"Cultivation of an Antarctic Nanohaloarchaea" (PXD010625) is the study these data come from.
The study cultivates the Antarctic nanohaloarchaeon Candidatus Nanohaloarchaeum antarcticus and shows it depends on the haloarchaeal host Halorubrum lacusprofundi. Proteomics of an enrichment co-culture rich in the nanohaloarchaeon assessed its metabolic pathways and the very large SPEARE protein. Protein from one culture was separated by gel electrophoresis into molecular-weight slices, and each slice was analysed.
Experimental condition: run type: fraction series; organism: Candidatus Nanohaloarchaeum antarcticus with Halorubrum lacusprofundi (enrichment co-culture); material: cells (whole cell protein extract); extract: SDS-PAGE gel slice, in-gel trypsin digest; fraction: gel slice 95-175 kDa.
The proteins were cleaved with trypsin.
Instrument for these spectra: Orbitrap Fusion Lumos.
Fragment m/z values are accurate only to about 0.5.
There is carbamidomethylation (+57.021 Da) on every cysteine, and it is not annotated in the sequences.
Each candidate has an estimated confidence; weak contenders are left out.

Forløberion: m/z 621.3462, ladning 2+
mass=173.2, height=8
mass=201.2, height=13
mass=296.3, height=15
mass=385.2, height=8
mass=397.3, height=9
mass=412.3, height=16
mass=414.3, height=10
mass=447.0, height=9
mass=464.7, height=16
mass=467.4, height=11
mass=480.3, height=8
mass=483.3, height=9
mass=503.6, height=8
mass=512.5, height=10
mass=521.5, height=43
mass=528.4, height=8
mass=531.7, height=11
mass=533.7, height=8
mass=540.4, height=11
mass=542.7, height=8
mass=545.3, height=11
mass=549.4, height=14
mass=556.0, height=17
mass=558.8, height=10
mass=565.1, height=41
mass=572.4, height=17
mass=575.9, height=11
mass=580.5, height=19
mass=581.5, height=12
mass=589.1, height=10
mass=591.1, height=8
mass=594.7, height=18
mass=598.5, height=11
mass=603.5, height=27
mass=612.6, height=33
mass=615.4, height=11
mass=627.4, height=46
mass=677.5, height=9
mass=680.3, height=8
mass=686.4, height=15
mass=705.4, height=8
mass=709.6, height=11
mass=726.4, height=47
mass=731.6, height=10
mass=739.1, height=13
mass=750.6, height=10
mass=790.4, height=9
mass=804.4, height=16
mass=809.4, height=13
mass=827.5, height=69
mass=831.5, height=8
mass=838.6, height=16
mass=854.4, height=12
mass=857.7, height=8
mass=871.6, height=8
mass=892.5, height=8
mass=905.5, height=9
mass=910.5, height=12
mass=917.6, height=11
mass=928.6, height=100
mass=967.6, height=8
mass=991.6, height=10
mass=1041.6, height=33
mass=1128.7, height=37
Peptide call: ISLTTVSQHQK
Reliability: 99%
Mods: none | Molecular formula: C53H92N16O18 | Calculated monoisotopic mass: 1240.6776 Da | Precursor error: +0.2 ppm | Share of listed intensity explained: 54% | Cleavages seen: 9 of 10 | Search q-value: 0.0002 | Precursor neutral mass: 1240.678 Da
Labelled peaks: a2 at 173.2 | b2 at 201.2 | b3-H2O at 296.3 | b4-H2O at 397.3 | y3 at 412.3 | y7(2+) at 414.3 | y9(2+) at 521.5 | y4 at 540.4 | y10(2+) at 565.1 | precursor-H2O(2+) at 612.6 | b6 at 615.4 | y5 at 627.4 | y6 at 726.4 | y7-H2O at 809.4 | y7 at 827.5 | y8-H2O at 910.5 | y8 at 928.6 | b9 at 967.6 | y9 at 1041.6 | y10 at 1128.7